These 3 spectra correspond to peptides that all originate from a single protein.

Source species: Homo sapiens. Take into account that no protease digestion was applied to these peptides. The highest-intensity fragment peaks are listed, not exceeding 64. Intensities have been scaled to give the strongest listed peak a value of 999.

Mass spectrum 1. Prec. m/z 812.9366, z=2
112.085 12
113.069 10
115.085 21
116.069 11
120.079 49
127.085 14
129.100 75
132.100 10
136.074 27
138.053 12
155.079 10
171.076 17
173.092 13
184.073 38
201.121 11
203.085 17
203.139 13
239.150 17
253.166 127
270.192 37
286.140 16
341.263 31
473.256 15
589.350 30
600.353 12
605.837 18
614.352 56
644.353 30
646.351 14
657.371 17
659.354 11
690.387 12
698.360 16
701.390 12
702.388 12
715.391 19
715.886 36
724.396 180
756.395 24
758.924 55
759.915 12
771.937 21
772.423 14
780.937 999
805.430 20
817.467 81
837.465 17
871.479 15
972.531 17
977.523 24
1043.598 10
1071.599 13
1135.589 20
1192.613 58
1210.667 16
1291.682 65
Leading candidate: IRVGGTGM[Oxidation]FTVRMAL [very high]
Interpreted peaks:
112.085 12 unknown
113.069 10 unknown
115.085 21 unknown
116.069 11 unknown
120.079 49 immonium F
127.085 14 unknown
129.100 75 unknown
132.100 10 y_1
136.074 27 unknown
138.053 12 unknown
155.079 10 unknown
171.076 17 unknown
173.092 13 unknown
184.073 38 unknown
201.121 11 unknown
203.085 17 unknown
203.139 13 y_2
239.150 17 unknown
253.166 127 b_2-NH3
270.192 37 b_2
286.140 16 unknown
341.263 31 a_3
473.256 15 y_4-NH3
589.350 30 y_5
600.353 12 unknown
605.837 18 unknown
614.352 56 unknown
644.353 30 unknown
646.351 14 b_12^2
657.371 17 unknown
659.354 11 unknown
690.387 12 y_6
698.360 16 unknown
701.390 12 unknown
702.388 12 unknown
715.391 19 unknown
715.886 36 unknown
724.396 180 y_14-CH4SO^2
756.395 24 y_14^2
758.924 55 unknown
759.915 12 unknown
771.937 21 unknown
772.423 14 unknown
780.937 999 precursor-CH4SO^2
805.430 20 unknown
817.467 81 unknown
837.465 17 y_7
871.479 15 b_9-CH4SO
972.531 17 b_10-CH4SO
977.523 24 y_9-CH4SO
1043.598 10 unknown
1071.599 13 b_11-CH4SO
1135.589 20 b_11
1192.613 58 y_12-CH4SO
1210.667 16 unknown
1291.682 65 b_12

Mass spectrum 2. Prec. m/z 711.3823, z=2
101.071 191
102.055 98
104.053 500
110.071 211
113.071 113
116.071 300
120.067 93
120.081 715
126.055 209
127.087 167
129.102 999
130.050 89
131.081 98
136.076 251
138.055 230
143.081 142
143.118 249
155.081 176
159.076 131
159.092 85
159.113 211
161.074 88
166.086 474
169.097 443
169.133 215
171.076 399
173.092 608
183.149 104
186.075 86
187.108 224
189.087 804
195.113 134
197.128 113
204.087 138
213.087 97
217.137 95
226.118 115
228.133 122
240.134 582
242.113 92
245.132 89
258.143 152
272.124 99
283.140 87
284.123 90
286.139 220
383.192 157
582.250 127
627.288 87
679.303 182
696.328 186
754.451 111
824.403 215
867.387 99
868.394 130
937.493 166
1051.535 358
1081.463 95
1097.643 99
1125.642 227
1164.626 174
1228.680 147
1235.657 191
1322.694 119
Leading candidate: VSALNIRVGGTGMF [very high]
Interpreted peaks:
101.071 191 unknown
102.055 98 unknown
104.053 500 immonium M
110.071 211 unknown
113.071 113 unknown
116.071 300 unknown
120.067 93 unknown
120.081 715 immonium F
126.055 209 unknown
127.087 167 unknown
129.102 999 unknown
130.050 89 unknown
131.081 98 unknown
136.076 251 unknown
138.055 230 unknown
143.081 142 unknown
143.118 249 unknown
155.081 176 unknown
159.076 131 unknown
159.092 85 unknown
159.113 211 a_2
161.074 88 unknown
166.086 474 y_1
169.097 443 b_2-H2O
169.133 215 unknown
171.076 399 unknown
173.092 608 unknown
183.149 104 unknown
186.075 86 unknown
187.108 224 b_2
189.087 804 unknown
195.113 134 unknown
197.128 113 unknown
204.087 138 unknown
213.087 97 unknown
217.137 95 unknown
226.118 115 unknown
228.133 122 unknown
240.134 582 b_3-H2O
242.113 92 unknown
245.132 89 unknown
258.143 152 b_3
272.124 99 unknown
283.140 87 unknown
284.123 90 unknown
286.139 220 unknown
383.192 157 unknown
582.250 127 unknown
627.288 87 unknown
679.303 182 unknown
696.328 186 unknown
754.451 111 b_7
824.403 215 y_8
867.387 99 unknown
868.394 130 unknown
937.493 166 y_9
1051.535 358 y_10
1081.463 95 unknown
1097.643 99 a_12
1125.642 227 b_12
1164.626 174 y_11
1228.680 147 unknown
1235.657 191 y_12
1322.694 119 y_13

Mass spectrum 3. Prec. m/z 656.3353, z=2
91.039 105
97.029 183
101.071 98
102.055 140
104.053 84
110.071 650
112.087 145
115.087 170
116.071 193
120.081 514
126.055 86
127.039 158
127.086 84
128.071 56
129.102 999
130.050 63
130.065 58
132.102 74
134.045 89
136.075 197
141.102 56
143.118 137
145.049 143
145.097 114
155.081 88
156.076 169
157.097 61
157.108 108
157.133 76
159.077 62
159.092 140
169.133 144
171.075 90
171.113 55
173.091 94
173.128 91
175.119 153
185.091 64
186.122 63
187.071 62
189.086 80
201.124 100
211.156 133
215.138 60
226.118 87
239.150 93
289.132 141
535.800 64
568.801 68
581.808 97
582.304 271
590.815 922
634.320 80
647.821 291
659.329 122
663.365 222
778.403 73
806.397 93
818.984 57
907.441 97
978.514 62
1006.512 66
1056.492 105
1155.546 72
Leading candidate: RVGGTGMFTVRM [very high]
Interpreted peaks:
91.039 105 unknown
97.029 183 unknown
101.071 98 unknown
102.055 140 unknown
104.053 84 immonium M
110.071 650 unknown
112.087 145 immonium R-NH3
115.087 170 unknown
116.071 193 unknown
120.081 514 immonium F
126.055 86 unknown
127.039 158 unknown
127.086 84 unknown
128.071 56 unknown
129.102 999 unknown
130.050 63 unknown
130.065 58 unknown
132.102 74 unknown
134.045 89 unknown
136.075 197 unknown
141.102 56 unknown
143.118 137 unknown
145.049 143 unknown
145.097 114 unknown
155.081 88 unknown
156.076 169 unknown
157.097 61 unknown
157.108 108 unknown
157.133 76 unknown
159.077 62 unknown
159.092 140 unknown
169.133 144 unknown
171.075 90 unknown
171.113 55 unknown
173.091 94 unknown
173.128 91 unknown
175.119 153 unknown
185.091 64 unknown
186.122 63 unknown
187.071 62 unknown
189.086 80 unknown
201.124 100 unknown
211.156 133 unknown
215.138 60 unknown
226.118 87 unknown
239.150 93 b_2-NH3
289.132 141 y_2-NH3
535.800 64 unknown
568.801 68 unknown
581.808 97 b_11^2
582.304 271 unknown
590.815 922 unknown
634.320 80 unknown
647.821 291 precursor-NH3^2
659.329 122 b_7
663.365 222 unknown
778.403 73 a_8
806.397 93 b_8
818.984 57 unknown
907.441 97 b_9
978.514 62 a_10
1006.512 66 b_10
1056.492 105 y_10
1155.546 72 y_11

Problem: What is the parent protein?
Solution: Uromodulin (UMOD, P07911).

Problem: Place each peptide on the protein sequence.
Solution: VSALNIRVGGTGMF (443-456), IRVGGTGMFTVRMAL (448-462), RVGGTGMFTVRM (449-460).

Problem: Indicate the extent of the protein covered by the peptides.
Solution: Together they cover 20 out of 640 residues (3%).